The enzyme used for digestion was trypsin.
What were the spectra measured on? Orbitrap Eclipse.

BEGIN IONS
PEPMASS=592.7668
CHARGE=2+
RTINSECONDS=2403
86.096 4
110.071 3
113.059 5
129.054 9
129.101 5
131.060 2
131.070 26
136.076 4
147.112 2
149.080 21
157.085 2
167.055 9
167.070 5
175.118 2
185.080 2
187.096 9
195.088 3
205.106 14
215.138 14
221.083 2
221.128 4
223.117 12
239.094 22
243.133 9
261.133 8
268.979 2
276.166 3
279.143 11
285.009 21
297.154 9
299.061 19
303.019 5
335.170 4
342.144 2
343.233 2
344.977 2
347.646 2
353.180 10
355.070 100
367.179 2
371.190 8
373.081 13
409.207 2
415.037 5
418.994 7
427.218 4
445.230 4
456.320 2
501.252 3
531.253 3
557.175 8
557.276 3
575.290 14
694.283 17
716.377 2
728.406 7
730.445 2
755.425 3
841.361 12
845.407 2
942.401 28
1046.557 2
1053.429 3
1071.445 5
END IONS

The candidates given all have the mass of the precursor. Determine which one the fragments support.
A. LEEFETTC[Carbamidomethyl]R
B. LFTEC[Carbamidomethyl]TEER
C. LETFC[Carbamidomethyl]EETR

LETFC[Carbamidomethyl]EETR, listed as C. In terms of matched b and y ions, the counts are 4 for A, 4 for B and 8 for C.

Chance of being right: 99%
Annotated peaks: y1 175.118, y2 276.166, y5 694.283, y5^2+ 347.646, y6 841.361, y7 942.401, y8 1071.445, b2 243.133, y8-H2O 1053.429, a2 215.138, imm(L/I) 86.096